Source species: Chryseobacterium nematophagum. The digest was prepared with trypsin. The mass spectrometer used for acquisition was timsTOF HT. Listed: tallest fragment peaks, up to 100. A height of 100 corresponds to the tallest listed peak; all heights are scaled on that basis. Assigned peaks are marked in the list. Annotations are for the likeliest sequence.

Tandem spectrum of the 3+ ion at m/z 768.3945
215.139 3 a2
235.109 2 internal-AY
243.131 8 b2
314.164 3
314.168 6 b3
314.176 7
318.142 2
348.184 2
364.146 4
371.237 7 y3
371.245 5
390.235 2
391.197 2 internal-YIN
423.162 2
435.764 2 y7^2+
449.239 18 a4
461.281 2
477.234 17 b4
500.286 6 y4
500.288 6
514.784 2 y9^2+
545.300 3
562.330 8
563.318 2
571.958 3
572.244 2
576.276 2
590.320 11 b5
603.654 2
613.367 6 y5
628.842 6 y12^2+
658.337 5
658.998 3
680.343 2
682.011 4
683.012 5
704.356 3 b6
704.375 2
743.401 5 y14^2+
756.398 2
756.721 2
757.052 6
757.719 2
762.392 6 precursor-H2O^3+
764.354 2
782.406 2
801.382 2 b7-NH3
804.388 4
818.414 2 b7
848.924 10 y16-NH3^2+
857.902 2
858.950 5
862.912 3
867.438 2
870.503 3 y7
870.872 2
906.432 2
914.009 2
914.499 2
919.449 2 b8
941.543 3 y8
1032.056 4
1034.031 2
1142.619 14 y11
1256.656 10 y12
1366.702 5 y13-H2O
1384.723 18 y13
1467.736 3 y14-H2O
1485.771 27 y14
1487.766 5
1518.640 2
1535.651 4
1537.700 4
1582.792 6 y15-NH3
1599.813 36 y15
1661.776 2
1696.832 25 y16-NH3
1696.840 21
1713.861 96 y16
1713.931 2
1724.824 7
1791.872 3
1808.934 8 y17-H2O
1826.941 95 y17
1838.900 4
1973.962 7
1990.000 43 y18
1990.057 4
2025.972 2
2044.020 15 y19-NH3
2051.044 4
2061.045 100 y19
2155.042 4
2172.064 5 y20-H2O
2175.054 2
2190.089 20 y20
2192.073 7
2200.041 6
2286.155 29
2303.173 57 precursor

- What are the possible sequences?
  LEAYINNTQNGGSAEKLEPVR
Probability: 99%
Also possible: none in contention

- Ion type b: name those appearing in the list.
  b2, b3, b4, b5, b6, b7 and b8.